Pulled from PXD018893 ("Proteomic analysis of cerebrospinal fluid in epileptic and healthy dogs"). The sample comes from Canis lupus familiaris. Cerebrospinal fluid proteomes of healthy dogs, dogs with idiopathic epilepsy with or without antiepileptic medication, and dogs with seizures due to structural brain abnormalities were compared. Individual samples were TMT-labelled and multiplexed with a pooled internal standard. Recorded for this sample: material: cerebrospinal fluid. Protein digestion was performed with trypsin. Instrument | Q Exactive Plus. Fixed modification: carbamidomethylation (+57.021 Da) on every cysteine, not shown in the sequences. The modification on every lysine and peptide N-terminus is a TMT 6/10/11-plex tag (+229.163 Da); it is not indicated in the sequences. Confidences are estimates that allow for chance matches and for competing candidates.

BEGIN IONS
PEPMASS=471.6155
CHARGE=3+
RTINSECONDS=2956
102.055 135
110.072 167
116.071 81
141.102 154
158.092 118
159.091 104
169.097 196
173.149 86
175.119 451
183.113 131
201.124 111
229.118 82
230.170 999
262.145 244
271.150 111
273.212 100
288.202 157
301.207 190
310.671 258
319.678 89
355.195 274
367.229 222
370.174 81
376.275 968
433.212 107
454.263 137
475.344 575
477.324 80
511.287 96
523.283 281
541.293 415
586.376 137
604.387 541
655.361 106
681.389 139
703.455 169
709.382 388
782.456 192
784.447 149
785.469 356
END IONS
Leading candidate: HSSPAVEVK at M+1, high, 90%
Formula: C57[13C]8H108N14[15N]2O18
Monoisotopic mass: 1410.8237 Da
Explained intensity: 72%
Interpreted peaks: y1 at 376.28, y2 at 475.34, y3 at 604.39, y4 at 703.46, b1 at 367.23, b2 at 454.26, b3 at 541.29, b3++ at 271.15, b4++ at 319.68, b5 at 709.38, b5++ at 355.20, y3-H2O at 586.38, b3-H2O at 523.28, b3-H2O++ at 262.15, b4-H2O++ at 310.67, a5 at 681.39, internal-PA-CO at 141.10, internal-PA at 169.10, internal-VE-CO at 201.12, internal-VE at 229.12, immonium E at 102.06, immonium H at 110.07, whole tag at 230.17